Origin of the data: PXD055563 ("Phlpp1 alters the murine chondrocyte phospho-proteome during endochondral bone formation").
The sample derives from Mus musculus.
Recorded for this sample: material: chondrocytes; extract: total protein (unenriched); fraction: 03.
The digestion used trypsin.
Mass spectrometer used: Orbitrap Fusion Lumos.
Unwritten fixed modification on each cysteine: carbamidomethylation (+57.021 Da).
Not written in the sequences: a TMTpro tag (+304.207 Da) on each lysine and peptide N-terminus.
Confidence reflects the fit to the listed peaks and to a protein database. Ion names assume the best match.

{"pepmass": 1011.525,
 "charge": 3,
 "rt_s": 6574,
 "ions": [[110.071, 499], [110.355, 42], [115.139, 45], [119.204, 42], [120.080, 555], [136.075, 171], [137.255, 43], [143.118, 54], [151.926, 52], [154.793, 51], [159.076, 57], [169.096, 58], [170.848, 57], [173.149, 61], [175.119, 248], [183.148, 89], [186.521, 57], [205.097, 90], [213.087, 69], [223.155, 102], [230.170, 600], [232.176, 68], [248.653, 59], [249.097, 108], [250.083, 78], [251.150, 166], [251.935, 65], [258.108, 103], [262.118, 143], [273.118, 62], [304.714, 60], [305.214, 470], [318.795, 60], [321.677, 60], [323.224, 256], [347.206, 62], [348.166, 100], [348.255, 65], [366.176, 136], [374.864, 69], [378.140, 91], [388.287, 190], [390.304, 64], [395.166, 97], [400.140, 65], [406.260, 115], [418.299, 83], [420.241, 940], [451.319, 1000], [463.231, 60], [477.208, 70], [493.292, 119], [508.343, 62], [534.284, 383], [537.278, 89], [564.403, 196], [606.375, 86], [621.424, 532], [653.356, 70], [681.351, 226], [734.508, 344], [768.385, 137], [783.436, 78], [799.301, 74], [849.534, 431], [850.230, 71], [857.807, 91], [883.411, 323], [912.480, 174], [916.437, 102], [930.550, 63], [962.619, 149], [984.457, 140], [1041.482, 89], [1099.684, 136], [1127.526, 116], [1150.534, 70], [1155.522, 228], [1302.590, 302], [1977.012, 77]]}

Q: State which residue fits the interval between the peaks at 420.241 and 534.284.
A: Gap 114.043: asparagine (N), residue mass 114.043.

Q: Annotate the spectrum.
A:
ion	m/z
y1	451.319
y2	564.403
y3	621.424
y4	734.508
y5	849.534
y6	962.619
y7	1099.684
b1	420.241
b2	534.284
b3	681.351
b4	768.385
b5	883.411
b6	984.457
b7	1041.482
b8	1155.522
b9	1302.590
a3	653.356
a8	1127.526
TG internal	159.076
FG internal	205.097
HI-CO internal	223.155
HI internal	251.150
QE internal	258.108
NF internal	262.118
TGN internal	273.118
HID internal	366.176
QEH internal	395.166
immonium H	110.071
immonium F	120.080
tag ion	305.214

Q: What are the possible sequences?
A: N[+0.9840]NFSDTGNFGFGIQEHIDLGIK
Posterior probability: 95%